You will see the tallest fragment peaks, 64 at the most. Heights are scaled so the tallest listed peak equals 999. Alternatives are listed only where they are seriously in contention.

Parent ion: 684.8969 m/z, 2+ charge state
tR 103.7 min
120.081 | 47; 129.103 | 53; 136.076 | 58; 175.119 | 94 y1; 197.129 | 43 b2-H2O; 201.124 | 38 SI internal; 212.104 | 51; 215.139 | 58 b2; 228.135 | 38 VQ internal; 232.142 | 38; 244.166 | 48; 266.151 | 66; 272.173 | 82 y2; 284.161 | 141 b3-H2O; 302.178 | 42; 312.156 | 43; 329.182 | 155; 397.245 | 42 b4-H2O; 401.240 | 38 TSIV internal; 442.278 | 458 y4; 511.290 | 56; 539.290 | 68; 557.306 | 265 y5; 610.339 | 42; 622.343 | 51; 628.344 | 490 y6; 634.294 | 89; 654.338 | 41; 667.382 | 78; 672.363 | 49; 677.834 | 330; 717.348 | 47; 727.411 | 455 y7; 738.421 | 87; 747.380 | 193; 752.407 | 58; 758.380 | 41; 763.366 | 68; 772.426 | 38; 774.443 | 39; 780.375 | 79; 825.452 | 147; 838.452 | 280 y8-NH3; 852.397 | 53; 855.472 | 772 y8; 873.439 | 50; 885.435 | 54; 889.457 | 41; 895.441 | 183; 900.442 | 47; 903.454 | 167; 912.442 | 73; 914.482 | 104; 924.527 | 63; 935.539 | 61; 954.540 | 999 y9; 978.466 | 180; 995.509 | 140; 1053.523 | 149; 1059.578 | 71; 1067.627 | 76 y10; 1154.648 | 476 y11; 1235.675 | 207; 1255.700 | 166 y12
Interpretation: ITSIVQVAN[+0.9840]GIPR [very high]
Molecular formula: C60H105N17O19 | Monoisotopic mass: 1367.7773 Da | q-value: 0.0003 | From protein: Tsp1 domain TSP12 (Precursor),related protein (BN1205_109500, V5BDH0) | Observed mass: 1367.779 Da | Stretches of unproven order: G10-I11

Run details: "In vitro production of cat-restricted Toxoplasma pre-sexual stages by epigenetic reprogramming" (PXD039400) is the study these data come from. The study's record names Homo sapiens and Toxoplasma gondii RH. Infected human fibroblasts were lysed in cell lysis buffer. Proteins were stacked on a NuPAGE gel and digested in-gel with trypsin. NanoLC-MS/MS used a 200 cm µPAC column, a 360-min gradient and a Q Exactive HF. Sample conditions: strain: RH AP2XII-1 mAID / AP2XI-2 mAID; material: infected human foreskin fibroblast cells; genotype: AP2XII-1 and AP2XI-2 conditional double knockdown (auxin-inducible degron); treatment: indole-3-acetic acid (AP2 depletion); time: 48 h; medium: DMEM with 10% fetal bovine serum. Protease: trypsin. Measurements were performed with Q Exactive HF as the instrument.